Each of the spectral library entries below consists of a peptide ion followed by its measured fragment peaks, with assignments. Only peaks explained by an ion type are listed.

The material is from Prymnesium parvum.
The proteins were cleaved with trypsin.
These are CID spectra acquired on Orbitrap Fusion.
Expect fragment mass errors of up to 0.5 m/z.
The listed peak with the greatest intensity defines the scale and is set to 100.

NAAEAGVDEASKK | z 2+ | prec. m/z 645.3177
• 833.5/100 "y_8"
• 636.4/100 "parent-H2O 2+"
• 552.8/93 "y_11 2+"
• 1033.5/89 "y_10"
• 904.4/74 "y_9"
• 386.2/66 "b_4"
• 562.4/63 "y_5"
• 1104.5/61 "y_11"
• 596.3/56 "b_7-NH3"
• 257.0/51 "b_3"
• 358.2/51 "a_4"
• 613.2/27 "b_7"
• 457.3/26 "b_5"
Probability: 0.99